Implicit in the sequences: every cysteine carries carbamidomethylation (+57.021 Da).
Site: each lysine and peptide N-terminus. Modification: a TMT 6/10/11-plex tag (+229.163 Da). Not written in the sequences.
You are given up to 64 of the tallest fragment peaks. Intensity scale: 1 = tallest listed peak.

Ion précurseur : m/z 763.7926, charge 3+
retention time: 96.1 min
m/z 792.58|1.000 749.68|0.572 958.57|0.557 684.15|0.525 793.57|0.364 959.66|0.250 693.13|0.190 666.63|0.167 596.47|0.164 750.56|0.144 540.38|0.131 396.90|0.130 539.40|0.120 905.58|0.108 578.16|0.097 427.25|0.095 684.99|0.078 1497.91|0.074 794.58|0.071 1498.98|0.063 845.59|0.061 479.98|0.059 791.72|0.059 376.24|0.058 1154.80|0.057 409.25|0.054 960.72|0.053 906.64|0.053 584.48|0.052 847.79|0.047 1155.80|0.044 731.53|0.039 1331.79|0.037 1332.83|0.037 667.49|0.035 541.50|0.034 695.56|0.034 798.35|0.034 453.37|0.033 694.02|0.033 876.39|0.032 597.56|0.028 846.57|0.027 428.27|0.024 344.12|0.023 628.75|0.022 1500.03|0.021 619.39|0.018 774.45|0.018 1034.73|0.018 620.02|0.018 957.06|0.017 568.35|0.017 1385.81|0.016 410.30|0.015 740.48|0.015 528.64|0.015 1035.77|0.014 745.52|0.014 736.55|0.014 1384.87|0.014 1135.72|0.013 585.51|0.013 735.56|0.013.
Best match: VAALFNIPVTELPVGYK
Posterior probability: 0.99
PTMs: only the fixed ones; Elemental formula: C104[13C]8H179N21[15N]2O27; Monoisotopic mass: 2288.3550 Da; Explained intensity: 80%; Protein match: Phosphoglucomutase (Synpcc7942_1268, Q31NS1); Location: 312-328; Neutral mass: 2288.356 Da; Order taken from the database: V1-L4, P8-V9, T10-E11
Peak annotations:
m/z 376.24: y1
m/z 539.40: y2
m/z 596.47: y3
m/z 695.56: y4
m/z 792.58: y5
m/z 396.90: y5^2
m/z 905.58: y6
m/z 1135.72: y8
m/z 1331.79: y10
m/z 666.63: y10^2
m/z 584.48: b4
m/z 731.53: b5
m/z 845.59: b6
m/z 958.57: b7
m/z 1154.80: b9
m/z 578.16: b9^2
m/z 1384.87: b11
m/z 693.13: b11^2
m/z 1497.91: b12
m/z 749.68: b12^2
m/z 847.79: b14^2
m/z 684.15: b11-H2O^2
m/z 585.51: b4 isotope
m/z 597.56: y3 isotope
m/z 793.57: y5 isotope
m/z 846.57: b6 isotope
m/z 906.64: y6 isotope
m/z 959.66: b7 isotope
m/z 1155.80: b9 isotope
m/z 1332.83: y10 isotope
m/z 1498.98: b12 isotope

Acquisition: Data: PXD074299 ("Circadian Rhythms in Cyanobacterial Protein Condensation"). Sample species: Synechococcus elongatus PCC 7942 = FACHB-805. Sample details: strain: PCC 7942; time: dusk; extract: insoluble pellet fraction. Peptides were generated by digestion with trypsin. Instrument used: Orbitrap Fusion Lumos. Fragmentation used: CID. Expect fragment mass errors of up to 0.5 m/z.